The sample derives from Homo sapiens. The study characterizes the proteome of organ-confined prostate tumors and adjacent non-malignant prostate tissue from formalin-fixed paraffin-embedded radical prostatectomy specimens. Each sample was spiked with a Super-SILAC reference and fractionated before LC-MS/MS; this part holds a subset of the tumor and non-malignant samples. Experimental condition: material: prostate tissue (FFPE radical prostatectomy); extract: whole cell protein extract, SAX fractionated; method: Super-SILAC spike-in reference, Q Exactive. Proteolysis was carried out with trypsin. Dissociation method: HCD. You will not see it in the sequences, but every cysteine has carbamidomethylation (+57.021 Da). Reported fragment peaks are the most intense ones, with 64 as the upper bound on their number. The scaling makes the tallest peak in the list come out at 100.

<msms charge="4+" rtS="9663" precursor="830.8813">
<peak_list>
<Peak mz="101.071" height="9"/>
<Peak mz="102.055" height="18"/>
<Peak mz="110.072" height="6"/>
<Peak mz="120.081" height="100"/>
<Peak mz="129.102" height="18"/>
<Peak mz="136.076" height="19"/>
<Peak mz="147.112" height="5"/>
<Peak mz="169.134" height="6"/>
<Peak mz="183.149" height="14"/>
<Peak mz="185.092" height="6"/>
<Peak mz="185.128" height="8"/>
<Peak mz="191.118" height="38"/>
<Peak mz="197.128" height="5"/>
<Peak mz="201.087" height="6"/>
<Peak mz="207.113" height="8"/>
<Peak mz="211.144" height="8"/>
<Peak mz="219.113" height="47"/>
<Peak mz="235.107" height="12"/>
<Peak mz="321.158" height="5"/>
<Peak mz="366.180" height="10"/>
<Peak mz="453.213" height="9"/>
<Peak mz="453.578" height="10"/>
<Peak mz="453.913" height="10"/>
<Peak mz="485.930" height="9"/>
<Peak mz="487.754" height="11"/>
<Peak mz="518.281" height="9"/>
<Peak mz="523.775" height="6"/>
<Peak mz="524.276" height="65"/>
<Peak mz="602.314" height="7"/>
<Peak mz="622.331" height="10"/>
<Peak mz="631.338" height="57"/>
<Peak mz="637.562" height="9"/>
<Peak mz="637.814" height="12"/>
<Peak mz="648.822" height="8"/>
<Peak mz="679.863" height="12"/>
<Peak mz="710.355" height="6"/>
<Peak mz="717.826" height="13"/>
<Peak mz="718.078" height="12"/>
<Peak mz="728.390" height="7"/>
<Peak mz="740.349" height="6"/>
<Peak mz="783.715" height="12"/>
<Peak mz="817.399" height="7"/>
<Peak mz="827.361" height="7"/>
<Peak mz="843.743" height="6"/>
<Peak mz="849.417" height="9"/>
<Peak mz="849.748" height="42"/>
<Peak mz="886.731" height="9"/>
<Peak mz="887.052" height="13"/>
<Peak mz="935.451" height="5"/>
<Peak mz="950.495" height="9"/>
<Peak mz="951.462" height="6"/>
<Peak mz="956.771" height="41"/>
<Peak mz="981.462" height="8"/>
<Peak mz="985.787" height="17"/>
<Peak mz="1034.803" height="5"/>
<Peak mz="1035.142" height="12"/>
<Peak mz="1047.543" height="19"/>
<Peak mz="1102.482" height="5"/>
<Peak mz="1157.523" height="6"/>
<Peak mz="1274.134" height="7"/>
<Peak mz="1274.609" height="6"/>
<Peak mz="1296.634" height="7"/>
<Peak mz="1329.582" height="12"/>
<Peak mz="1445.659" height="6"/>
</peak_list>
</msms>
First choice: FAFSPLSEEEEEDEQKEPMLKESFEGMK - 90%
Precursor mass error: +5.2 ppm
Explained intensity: 41%
Cleavages seen: 7 of 27
Organism: Homo sapiens
Identified fragments: immonium Q (101.071); immonium E (102.055); immonium F (120.081); y1-H2O (129.102); y1 (147.112); a2 (191.118); b2 (219.113); b3 (366.180); b4 (453.213); y11++ (648.822); y7 (827.361); y22+++ (886.731); y24+++ (956.771); y25+++ (985.787); y26+++ (1034.803); y26+++ 13C (1035.142); y11 (1296.634); y22++ (1329.582)